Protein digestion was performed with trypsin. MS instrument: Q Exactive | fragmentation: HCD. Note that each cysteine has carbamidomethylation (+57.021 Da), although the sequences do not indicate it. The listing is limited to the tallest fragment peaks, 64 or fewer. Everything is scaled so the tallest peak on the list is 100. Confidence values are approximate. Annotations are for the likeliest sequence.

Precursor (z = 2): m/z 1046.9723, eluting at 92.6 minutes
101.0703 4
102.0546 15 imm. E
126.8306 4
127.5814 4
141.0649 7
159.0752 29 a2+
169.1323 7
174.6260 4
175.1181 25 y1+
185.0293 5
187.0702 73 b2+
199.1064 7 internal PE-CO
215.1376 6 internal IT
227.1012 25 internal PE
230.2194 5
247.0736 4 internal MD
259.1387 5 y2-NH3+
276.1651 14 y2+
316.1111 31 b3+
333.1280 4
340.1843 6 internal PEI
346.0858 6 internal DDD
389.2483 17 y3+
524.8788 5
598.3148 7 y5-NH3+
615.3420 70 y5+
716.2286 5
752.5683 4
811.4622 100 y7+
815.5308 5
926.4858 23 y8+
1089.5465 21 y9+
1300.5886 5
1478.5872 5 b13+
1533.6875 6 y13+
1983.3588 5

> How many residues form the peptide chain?
It contains 18 residues.

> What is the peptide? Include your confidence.
GEELMDDDVYDPVPEITR, probability 99%

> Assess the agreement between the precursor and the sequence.
The error is -0.3 ppm relative to the theoretical m/z of 1046.9726.

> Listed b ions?
b2, b3 and b13.